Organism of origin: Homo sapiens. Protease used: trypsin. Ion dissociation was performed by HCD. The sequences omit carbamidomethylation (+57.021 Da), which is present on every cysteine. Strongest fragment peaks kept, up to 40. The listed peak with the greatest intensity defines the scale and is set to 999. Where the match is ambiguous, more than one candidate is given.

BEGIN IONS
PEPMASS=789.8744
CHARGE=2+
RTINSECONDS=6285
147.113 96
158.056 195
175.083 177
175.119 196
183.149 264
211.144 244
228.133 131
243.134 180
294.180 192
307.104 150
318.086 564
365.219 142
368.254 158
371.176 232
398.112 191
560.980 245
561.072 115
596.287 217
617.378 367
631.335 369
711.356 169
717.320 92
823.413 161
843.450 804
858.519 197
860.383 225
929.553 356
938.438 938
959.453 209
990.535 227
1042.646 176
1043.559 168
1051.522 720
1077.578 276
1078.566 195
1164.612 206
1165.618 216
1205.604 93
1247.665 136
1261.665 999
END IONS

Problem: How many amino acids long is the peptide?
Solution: 13 residues long.

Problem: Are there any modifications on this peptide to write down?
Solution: Yes, the peptide carries carbamylation on the N-terminus.

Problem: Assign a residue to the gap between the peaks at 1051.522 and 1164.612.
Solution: For a gap of 113.090, the match is leucine or isoleucine (L/I), with residue mass 113.084.

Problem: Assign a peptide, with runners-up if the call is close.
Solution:
1) [+43.0058]-NCPLIDNICAFAK (prob. 0.98)

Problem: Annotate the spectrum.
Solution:
ion	m/z
y1+	147.113
b1+	158.056
PL-CO internal	183.149
PL internal	211.144
NI internal	228.133
b2+	318.086
y3+	365.219
CPL internal	371.176
b3-NH3+	398.112
y5+	596.287
y11++	631.335
y12++	711.356
y7+	823.413
y8+	938.438
y9+	1051.522
y10+	1164.612
y10+ isotope	1165.618
y11+	1261.665

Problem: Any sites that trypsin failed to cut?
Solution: Zero missed sites.